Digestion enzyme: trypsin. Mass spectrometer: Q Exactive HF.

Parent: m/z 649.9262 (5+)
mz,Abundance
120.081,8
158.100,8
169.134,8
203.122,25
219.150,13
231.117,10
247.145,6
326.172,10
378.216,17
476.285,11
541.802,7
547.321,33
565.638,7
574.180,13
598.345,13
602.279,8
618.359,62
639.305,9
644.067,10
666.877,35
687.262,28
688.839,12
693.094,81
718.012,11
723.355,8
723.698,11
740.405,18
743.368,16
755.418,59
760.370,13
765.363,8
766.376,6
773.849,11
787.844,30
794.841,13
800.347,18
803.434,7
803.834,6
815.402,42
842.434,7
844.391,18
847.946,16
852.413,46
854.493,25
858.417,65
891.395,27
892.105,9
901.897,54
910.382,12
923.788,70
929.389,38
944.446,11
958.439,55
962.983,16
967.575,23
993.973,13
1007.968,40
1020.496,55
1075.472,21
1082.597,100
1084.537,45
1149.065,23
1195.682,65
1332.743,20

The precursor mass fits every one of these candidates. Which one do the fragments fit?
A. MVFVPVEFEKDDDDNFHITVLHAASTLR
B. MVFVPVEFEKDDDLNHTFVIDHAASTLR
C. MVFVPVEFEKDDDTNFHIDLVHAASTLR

C, MVFVPVEFEKDDDTNFHIDLVHAASTLR.

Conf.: high, 99%
Peak assignments: 120.081 -> imm. F, 203.122 -> a2, 219.150 -> int VF-CO, 231.117 -> b2, 247.145 -> int VF, 326.172 -> int PVE, 378.216 -> y7(2+), 476.285 -> y4, 541.802 -> y10(2+), 547.321 -> y5, 565.638 -> y15(3+), 598.345 -> y11(2+), 602.279 -> int PVEFE, 618.359 -> y6, 666.877 -> y12(2+), 740.405 -> y13(2+), 755.418 -> y7, 766.376 -> y20(3+), 815.402 -> y21(3+), 854.493 -> y8, 858.417 -> y22(3+), 923.788 -> y24(3+), 962.983 -> y17(2+), 967.575 -> y9, 1020.496 -> y18(2+), 1082.597 -> y10, 1084.537 -> y19(2+), 1149.065 -> y20(2+), 1195.682 -> y11, 1332.743 -> y12